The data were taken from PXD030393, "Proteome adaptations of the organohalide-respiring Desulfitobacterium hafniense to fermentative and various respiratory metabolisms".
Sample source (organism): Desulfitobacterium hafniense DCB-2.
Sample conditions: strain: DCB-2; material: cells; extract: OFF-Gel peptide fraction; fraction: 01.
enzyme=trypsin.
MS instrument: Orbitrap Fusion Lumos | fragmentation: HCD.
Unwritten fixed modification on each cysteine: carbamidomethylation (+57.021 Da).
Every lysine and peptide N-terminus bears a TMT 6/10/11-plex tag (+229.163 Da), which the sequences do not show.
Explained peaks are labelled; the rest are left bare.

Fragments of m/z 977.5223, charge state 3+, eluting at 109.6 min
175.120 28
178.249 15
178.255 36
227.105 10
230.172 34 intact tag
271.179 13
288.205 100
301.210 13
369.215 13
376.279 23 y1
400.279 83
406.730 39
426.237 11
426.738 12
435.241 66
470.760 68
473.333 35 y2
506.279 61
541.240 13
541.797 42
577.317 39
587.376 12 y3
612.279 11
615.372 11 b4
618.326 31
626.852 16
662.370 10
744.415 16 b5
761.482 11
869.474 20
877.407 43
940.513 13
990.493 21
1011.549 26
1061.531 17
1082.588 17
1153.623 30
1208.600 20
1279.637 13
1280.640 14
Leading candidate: NGTLEQGTVLFWDEPEANINPK (60%)
Neutral mass: 2929.545 Da